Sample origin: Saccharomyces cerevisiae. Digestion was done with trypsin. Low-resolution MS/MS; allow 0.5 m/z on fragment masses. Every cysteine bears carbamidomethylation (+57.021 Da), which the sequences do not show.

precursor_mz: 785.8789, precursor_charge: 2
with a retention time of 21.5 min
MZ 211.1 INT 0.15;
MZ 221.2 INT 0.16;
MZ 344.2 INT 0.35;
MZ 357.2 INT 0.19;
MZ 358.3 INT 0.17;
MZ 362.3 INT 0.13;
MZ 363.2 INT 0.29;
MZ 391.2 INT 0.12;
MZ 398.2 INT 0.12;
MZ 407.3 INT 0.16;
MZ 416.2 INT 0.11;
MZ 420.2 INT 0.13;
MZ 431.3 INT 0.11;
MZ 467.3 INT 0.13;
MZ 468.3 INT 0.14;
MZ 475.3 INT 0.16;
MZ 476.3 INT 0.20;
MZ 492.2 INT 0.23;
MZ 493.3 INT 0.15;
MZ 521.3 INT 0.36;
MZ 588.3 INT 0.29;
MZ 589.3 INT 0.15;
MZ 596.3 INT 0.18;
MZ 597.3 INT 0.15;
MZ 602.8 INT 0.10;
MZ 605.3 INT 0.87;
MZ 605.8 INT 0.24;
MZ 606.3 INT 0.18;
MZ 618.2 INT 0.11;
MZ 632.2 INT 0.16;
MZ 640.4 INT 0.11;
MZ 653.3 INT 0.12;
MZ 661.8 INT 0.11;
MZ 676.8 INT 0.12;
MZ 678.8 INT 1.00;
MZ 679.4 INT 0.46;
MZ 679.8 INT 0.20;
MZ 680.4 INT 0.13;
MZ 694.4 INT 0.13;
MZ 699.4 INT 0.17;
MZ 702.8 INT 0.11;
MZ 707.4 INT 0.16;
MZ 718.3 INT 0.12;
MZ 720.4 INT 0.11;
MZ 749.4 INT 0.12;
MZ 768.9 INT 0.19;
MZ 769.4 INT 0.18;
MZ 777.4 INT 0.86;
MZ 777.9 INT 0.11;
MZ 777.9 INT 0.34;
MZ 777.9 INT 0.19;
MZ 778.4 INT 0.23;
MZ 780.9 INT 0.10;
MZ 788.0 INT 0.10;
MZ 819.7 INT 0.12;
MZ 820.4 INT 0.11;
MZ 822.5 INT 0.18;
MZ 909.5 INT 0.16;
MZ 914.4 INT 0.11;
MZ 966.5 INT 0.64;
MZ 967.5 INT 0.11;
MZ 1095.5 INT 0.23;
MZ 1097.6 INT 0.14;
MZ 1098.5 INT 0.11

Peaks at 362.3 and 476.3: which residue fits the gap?
The spacing of 114.0 matches asparagine (N), whose residue mass is 114.0.

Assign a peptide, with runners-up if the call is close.
ITFNEGSDWNFLK, 99%

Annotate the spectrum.
b3-H2O at 344.2, b3 at 362.3, y3 at 407.3, b4 at 476.3, y4 at 521.3, b5-NH3 at 588.3, b5 at 605.3, y11++ at 678.8, y5 at 707.4, b7 at 749.4, y6 at 822.5, y7 at 909.5, y8 at 966.5, y8 isotope at 967.5, y9 at 1095.5

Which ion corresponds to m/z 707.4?
m/z 707.4 is labelled y5, which refers to the last 5 residues (WNFLK), charge 1+.

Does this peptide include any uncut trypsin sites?
The peptide contains none.